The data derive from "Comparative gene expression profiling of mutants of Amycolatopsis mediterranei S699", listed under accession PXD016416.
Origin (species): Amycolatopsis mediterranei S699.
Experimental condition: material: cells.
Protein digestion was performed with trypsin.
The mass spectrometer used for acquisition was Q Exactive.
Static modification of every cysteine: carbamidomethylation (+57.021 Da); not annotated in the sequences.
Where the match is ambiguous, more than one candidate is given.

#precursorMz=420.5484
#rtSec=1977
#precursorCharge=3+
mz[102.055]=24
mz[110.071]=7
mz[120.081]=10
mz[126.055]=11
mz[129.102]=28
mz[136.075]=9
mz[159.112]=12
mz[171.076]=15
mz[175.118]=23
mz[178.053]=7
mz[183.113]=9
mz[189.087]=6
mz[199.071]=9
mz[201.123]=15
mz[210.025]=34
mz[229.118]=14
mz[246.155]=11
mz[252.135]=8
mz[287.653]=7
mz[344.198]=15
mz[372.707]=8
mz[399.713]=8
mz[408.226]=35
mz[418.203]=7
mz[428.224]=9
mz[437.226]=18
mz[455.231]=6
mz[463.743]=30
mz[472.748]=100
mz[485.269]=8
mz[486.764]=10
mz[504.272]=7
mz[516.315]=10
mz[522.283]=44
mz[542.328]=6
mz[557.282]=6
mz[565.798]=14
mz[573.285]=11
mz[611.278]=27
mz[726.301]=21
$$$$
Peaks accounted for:
102.06: a1
189.09: a2
199.07: b2-H2O
201.12: internal VE-CO
229.12: internal VE
246.16: y2
287.65: y5(2+)
344.20: y6(2+)
399.71: y7-NH3(2+)
408.23: y7(2+)
418.20: y4
463.74: y8-H2O(2+)
472.75: y8(2+)
522.28: y9(2+)
557.28: y5-NH3
565.80: y10(2+)
Suggested sequence: ESVEQLRGDRA
Estimated confidence: confident
PTMs: none; Elemental formula: C50H86N18O20; Mass error: -2.5 ppm; Cleavages seen: 8 of 10; Protein: GntR family transcriptional regulator (RAM_31645, A0A9R0UBF1)